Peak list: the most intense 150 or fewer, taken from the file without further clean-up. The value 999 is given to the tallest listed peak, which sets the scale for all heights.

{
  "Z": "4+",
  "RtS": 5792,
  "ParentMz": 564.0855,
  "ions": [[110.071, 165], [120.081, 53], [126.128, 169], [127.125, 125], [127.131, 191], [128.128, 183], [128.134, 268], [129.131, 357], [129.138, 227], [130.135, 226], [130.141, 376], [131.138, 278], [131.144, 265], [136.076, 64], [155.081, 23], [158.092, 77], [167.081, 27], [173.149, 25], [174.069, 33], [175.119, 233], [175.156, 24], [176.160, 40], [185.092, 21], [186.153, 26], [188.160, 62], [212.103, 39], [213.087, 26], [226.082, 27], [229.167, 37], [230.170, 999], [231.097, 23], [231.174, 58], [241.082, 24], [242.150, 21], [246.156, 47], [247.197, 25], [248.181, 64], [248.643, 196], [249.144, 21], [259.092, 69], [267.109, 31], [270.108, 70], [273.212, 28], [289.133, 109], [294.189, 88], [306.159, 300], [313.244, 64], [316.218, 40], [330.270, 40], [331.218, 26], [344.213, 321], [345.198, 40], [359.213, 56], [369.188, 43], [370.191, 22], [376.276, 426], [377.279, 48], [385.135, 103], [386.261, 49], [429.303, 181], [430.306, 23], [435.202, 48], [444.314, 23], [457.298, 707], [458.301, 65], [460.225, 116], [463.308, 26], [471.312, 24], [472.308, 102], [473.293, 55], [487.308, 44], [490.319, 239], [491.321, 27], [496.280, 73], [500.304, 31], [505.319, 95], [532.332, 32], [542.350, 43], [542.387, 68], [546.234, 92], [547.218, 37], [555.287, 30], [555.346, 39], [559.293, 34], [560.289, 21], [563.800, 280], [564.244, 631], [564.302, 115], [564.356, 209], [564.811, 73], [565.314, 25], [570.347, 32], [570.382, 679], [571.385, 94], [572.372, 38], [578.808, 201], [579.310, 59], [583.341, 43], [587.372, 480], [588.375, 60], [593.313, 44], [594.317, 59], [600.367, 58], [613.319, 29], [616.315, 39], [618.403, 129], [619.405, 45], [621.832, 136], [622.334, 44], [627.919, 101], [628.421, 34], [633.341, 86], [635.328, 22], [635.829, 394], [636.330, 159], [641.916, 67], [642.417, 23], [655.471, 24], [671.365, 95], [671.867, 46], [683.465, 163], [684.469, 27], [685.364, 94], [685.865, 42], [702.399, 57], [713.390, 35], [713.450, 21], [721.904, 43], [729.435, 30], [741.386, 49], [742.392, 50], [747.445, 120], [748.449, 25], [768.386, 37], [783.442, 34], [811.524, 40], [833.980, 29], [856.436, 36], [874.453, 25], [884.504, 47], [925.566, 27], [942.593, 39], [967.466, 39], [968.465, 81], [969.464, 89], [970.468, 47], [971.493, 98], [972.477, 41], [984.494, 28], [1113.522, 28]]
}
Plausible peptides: {"(tmt)-NLLIQNK(tmt)PGDDPNK(tmt)": "99%"}
Modified residues: a TMT 6/10/11-plex tag on the N-terminus, a TMT 6/10/11-plex tag on K7 and a TMT 6/10/11-plex tag on K14; Chemical formula: C91[13C]12H172N23[15N]3O29; Monoisotopic mass: 2252.3097 Da; Error: +1.4 ppm; Explained intensity: 54%; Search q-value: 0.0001; Precursor neutral mass: 2252.313 Da
Peak assignments:
y1: 376.276
y2: 490.319
y3: 587.372
y3 2+: 294.189
y4: 702.399
y6: 874.453
y7: 971.493
y9 2+: 721.904
b1: 344.213
b2: 457.298
b3: 570.382
b4: 683.465
b5: 811.524
b6: 925.566
b7 2+: 641.916
b11 2+: 833.980
y2-H2O: 472.308
y2-NH3: 473.293
y3-NH3: 570.347
y6-H2O: 856.436
y9-NH3 2+: 713.390
a1: 316.218
a2: 429.303
a3: 542.387
a4: 655.471
int(PGD): 270.108
int(PGDD): 385.135
int(QNK(tmt)): 600.367
int(IQNK(tmt)): 713.450
cleaved tag: 230.170
tag reporter: 126.128
tag reporter: 127.125
tag reporter: 127.131
tag reporter: 128.128
tag reporter: 128.134
tag reporter: 129.131
tag reporter: 129.138
tag reporter: 130.135
tag reporter: 130.141
tag reporter: 131.138
tag reporter: 131.144
cleaved tag iso1: 231.174
y1 iso1: 377.279
a2 iso1: 430.306
b2 iso1: 458.301
y2 iso1: 491.321
b3 iso1: 571.385
y3 iso1: 588.375
b7 2+ iso1: 642.417
b4 iso1: 684.469

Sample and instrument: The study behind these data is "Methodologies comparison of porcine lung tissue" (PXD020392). Species: Sus scrofa domesticus. The sample: material: lung tissue; tmt mix: control and hydrogen sulfide inhalation lung samples; fraction: fraction 4. The protease here was trypsin. Which instrument and fragmentation? Orbitrap Fusion Lumos and HCD.